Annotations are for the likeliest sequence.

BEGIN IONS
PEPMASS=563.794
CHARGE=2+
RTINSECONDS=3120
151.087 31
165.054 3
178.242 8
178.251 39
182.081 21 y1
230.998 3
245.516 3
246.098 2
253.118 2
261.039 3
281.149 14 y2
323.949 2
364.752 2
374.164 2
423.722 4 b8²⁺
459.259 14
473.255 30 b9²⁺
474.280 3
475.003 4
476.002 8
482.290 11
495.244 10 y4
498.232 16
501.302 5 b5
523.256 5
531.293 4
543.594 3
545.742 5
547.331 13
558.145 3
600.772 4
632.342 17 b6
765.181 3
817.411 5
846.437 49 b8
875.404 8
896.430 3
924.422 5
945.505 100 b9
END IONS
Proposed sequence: KTVTAMDVVY
Certainty: highly likely, 90%
Formula: C50H83N11O16S
Monoisotopic mass: 1125.5740 Da
Bond coverage: 4 of 9
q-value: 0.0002
Organism: Homo sapiens
Measured neutral mass: 1125.573 Da

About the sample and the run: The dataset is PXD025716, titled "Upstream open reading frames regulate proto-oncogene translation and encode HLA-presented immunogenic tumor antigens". The material is from Homo sapiens. Recorded for this sample: material: CD34-enriched hematopoietic progenitor cells from mobilized blood; clinical group: benign (no hematological malignancy); extract: HLA class I peptides (W6/32 immunoaffinity); method: nano-LC-MS/MS, Orbitrap Fusion Lumos, CID, positive. There was no protease digestion in this experiment. Tandem mass spectra were obtained by CID.